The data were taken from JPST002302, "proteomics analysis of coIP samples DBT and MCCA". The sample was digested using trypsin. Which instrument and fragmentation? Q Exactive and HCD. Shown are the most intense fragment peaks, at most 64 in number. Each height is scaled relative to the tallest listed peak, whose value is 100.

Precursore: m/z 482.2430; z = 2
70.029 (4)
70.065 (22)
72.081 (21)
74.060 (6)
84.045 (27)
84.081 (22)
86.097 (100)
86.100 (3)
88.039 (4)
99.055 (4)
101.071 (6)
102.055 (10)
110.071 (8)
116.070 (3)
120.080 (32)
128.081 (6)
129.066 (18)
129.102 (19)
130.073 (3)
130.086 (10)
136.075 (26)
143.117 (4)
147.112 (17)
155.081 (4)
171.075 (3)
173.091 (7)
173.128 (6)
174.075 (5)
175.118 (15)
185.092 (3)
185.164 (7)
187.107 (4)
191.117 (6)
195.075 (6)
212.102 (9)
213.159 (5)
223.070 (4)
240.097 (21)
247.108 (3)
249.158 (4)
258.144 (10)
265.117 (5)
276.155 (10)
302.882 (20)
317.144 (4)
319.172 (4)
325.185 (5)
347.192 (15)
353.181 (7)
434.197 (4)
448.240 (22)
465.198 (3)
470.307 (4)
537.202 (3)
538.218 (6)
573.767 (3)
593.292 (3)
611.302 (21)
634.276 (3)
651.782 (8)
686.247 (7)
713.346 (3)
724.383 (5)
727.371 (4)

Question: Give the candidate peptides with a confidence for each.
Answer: (pyro)-QQIYTAEK
Est. probability: 0.99

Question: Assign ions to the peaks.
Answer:
74.060: immonium T
84.045: a1
84.081: immonium K-NH3
86.097: immonium L/I
101.071: immonium Q
102.055: immonium E
129.102: y1-H2O
130.086: y1-NH3
136.075: immonium Y
147.112: y1
155.081: internal TA-H2O
173.091: internal TA
212.102: a2
223.070: b2-NH3
240.097: b2
247.108: internal YT-H2O
258.144: y2-H2O
265.117: internal YT
276.155: y2
325.185: a3
347.192: y3
353.181: b3
448.240: y4
465.198: internal YTAE
593.292: y5-H2O
611.302: y5
724.383: y6

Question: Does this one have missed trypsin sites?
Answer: It has none.

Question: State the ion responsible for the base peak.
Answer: That's immonium L/I at m/z 86.097, in other words the immonium ion of leucine or isoleucine.